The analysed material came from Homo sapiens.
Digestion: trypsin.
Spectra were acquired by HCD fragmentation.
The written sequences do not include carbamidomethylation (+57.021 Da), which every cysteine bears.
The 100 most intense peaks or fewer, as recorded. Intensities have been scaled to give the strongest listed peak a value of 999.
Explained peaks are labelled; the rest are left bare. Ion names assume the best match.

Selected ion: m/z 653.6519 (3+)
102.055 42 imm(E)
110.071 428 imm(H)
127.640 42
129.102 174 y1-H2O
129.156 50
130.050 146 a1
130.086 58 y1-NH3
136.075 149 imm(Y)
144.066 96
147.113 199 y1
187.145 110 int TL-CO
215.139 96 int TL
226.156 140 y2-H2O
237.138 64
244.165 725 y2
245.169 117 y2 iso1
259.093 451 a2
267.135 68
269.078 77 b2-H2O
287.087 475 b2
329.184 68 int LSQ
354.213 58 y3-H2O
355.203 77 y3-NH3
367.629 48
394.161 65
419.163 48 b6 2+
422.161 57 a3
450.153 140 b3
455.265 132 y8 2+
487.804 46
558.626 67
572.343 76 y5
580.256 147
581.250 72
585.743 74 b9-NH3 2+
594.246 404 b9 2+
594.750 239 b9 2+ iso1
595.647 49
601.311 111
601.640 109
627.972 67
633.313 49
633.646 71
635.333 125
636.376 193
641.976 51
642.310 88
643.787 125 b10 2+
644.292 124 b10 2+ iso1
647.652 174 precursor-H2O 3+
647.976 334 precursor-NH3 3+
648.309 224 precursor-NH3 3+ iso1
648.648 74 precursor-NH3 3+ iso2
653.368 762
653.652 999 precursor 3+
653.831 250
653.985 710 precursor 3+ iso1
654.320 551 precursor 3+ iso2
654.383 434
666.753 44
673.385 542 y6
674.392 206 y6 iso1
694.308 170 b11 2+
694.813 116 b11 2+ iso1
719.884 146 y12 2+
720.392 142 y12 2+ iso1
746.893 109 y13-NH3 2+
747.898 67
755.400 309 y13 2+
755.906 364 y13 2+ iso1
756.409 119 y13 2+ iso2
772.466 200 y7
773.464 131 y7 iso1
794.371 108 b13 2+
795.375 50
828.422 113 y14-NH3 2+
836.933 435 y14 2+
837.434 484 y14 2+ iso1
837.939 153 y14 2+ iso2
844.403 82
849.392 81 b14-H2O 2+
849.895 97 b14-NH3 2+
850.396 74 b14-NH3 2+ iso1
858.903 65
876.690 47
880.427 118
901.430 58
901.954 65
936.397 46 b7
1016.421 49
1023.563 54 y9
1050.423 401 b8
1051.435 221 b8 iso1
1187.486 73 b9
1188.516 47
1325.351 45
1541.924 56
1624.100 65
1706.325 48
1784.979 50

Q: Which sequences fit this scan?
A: [Acetyl]-DEYACRVNHVTLSQPK, 99%

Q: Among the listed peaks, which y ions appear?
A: y1, y2, y5, y6, y7, y8, y9, y12, y13 and y14.